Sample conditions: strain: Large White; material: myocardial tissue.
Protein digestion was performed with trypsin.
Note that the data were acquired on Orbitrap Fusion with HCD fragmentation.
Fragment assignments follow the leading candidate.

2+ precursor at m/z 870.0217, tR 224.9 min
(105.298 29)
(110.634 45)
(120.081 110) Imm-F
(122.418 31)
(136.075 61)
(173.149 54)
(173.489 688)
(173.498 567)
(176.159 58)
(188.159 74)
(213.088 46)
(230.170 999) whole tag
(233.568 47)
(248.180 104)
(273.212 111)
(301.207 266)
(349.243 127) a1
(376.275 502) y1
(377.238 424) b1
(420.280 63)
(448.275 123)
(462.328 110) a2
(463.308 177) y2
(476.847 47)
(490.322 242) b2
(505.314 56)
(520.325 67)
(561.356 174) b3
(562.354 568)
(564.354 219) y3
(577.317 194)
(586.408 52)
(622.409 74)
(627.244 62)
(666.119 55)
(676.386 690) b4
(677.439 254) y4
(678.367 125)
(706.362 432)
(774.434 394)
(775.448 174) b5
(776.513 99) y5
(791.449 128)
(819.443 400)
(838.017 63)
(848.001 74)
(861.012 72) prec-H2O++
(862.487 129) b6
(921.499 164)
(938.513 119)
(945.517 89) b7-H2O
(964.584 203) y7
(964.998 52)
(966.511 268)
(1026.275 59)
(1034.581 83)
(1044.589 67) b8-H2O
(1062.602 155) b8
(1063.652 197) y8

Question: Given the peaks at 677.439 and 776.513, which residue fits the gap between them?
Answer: The residue matching the gap of 99.074 is valine (V), residue mass 99.068.

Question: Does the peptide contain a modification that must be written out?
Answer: Yes - a TMT 6/10/11-plex tag on the N-terminus, deamidation on N4 and a TMT 6/10/11-plex tag on K12.

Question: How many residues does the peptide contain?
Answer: 12 residues long.

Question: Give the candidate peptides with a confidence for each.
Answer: (tmt)-FLAN(deam)VSTVLTSK(tmt), probability 99%

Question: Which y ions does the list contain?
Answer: y1, y2, y3, y4, y5, y7 and y8.

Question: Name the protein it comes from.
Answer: Hemoglobin subunit alpha (HBA, P01965), residues 128 to 139 (shared; other genes: 5).